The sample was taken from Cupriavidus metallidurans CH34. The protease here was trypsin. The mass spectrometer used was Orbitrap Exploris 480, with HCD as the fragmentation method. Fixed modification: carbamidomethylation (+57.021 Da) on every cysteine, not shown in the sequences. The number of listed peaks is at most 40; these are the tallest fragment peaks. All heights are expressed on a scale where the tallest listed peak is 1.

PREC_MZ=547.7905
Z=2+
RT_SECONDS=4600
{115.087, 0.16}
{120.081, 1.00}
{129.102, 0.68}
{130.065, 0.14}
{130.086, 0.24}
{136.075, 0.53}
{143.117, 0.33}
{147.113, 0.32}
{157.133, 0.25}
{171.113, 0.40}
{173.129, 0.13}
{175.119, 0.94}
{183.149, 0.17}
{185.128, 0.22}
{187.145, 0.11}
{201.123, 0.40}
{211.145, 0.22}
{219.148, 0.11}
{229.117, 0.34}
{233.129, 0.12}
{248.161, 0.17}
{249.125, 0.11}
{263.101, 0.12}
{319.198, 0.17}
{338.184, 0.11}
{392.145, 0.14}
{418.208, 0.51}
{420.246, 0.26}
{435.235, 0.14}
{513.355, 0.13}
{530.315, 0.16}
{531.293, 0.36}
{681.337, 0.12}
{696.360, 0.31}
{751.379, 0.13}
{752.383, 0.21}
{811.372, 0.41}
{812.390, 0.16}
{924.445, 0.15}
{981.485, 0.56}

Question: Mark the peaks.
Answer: 120.08 [imm(F)] | 129.10 [y(1)-H2O] | 130.09 [y(1)-NH3] | 143.12 [a(2)] | 147.11 [y(1)] | 171.11 [b(2)] | 248.16 [y(2)] | 319.20 [y(3)] | 392.15 [internal DFE] | 420.25 [y(4)] | 696.36 [y(6)] | 981.49 [y(9)]

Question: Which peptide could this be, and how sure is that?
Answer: LGLDFETATK (prob. 99%)

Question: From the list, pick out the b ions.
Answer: b2.

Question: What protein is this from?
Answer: Serine--tRNA ligase (serS, Q1LQJ5), residues 146 to 155.

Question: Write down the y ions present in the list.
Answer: y1, y2, y3, y4, y6 and y9.

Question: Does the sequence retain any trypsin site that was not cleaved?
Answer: None present.